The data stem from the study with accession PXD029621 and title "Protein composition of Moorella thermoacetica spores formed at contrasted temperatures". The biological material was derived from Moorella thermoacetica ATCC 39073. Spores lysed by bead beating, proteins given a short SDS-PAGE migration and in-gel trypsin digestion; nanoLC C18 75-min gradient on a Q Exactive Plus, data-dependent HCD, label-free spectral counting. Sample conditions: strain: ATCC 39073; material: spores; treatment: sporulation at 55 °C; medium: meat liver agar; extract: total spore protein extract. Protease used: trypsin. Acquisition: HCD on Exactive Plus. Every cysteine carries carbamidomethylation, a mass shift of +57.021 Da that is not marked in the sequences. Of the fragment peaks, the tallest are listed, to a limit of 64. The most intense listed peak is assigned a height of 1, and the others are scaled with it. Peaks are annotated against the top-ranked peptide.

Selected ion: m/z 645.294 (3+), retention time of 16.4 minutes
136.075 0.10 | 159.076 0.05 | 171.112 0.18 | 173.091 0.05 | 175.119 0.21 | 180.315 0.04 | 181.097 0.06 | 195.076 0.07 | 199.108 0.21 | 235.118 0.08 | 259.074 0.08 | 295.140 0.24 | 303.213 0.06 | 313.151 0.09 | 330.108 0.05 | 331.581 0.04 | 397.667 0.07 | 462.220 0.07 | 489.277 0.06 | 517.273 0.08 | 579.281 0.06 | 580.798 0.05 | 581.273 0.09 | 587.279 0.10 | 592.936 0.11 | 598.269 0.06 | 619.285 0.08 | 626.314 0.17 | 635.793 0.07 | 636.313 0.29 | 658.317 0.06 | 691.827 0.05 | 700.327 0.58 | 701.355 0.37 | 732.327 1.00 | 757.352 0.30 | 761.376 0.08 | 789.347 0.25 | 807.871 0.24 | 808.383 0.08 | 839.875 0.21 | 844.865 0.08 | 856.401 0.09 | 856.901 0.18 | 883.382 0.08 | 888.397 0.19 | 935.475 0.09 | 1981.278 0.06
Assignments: 175.119 y1 +R; 581.273 y5; 462.220 y8²⁺ +ARD; 619.285 y11²⁺ +GQE; 732.327 y13²⁺ +PE; 789.347 y14²⁺ +N; 839.875 y15²⁺ +T; 888.397 y16²⁺ +P; 159.076 b2 +GT; 517.273 y5-CH4SO; 587.279 y11-CH4SO²⁺; 700.327 y13-CH4SO²⁺; 757.352 y14-CH4SO²⁺; 807.871 y15-CH4SO²⁺; 856.401 y16-CH4SO²⁺; 295.140 internal-PTN-H2O; 313.151 internal-PTN; 856.901 y16-CH4SO²⁺ iso1
ID: GTPTNPEGQEARDAM(+15.99)STR
P(correct): 90%
Chemical formula: C75H124N26O32S
Cleavages seen: 8 of 17
Precursor neutral mass: 1932.860 Da
Stretches of unproven order: G1-T2, P6-E7, G8-E10, A11-D13, A14-T17